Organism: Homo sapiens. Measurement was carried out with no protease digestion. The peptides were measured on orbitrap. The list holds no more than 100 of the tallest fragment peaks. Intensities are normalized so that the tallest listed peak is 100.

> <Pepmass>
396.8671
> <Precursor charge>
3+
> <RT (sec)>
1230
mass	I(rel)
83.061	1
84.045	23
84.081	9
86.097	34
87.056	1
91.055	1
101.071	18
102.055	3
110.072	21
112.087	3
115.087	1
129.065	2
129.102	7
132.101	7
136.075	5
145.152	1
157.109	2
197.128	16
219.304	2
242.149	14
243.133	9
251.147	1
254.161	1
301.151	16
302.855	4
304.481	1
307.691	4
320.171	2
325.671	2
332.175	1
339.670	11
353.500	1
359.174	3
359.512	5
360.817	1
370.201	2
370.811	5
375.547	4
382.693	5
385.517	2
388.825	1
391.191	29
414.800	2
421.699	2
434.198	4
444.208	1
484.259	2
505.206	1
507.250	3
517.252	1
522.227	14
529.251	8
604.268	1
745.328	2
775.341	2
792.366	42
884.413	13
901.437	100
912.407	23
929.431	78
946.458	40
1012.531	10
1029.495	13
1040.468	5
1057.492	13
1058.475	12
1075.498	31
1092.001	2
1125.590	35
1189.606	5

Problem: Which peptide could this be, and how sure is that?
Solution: RYSDRNHQI (almost certain)

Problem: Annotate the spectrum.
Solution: 84.045: imm(Q-NH3); 86.097: imm(L/I); 87.056: imm(N); 101.071: imm(Q); 110.072: imm(H); 112.087: imm(R-NH3); 132.101: y1+; 136.075: imm(Y); 242.149: y2-H2O+; 243.133: y2-NH3+; 320.171: b2+; 325.671: y5-NH3++; 339.670: b5++; 382.693: y6-H2O++; 391.191: precursor-NH3+++; 505.206: b4-NH3+; 522.227: b4+; 529.251: b8++; 775.341: b6-NH3+; 792.366: b6+; 901.437: a7+; 912.407: b7-NH3+; 929.431: b7+; 1029.495: a8+; 1040.468: b8-NH3+; 1057.492: b8+

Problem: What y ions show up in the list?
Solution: y1.

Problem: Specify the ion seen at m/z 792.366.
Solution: m/z 792.366 is due to b6+, that is, the first 6 residues (RYSDRN), charge 1+.

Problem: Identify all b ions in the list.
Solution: b2, b4, b5, b6, b7 and b8.